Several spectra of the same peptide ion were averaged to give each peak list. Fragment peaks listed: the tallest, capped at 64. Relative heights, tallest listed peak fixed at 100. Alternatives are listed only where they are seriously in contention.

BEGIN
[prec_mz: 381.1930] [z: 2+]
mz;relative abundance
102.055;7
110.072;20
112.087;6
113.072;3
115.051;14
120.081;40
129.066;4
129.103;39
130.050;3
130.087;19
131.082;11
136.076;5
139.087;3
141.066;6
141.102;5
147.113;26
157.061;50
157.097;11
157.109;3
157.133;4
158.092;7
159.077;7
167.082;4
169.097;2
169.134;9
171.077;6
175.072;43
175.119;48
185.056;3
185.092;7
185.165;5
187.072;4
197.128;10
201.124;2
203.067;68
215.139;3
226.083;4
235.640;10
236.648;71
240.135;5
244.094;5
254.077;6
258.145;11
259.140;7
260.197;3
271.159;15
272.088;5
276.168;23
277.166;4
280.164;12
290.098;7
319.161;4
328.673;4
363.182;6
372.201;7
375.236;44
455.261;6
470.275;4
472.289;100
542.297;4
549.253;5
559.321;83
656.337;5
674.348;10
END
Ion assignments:
* 112.087 = immonium R-NH3
* 157.097 = internal SP-CO
* 157.109 = y1-H2O
* 158.092 = y1-NH3
* 167.082 = internal SP-H2O
* 169.134 = internal PV-CO
* 175.072 = a2
* 175.119 = y1
* 185.056 = b2-H2O
* 185.092 = internal SP
* 197.128 = internal PV
* 201.124 = internal VT
* 203.067 = b2
* 236.648 = y4++
* 259.140 = y2-NH3
* 271.159 = y5-H2O++
* 272.088 = b3-H2O
* 276.168 = y2
* 277.166 = y2 isotope
* 280.164 = y5++
* 290.098 = b3
* 328.673 = y6-H2O++
* 375.236 = y3
* 455.261 = y4-NH3
* 472.289 = y4
* 542.297 = y5-NH3
* 559.321 = y5
* 656.337 = y6-H2O
* 674.348 = y6
Call: SDSPVTR - secure
PTMs: none; Molecular formula: C30H52N10O13; Species: Escherichia coli; Residues the ladder does not order: none

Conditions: Species: Escherichia coli. The experiment used HCD for fragmentation.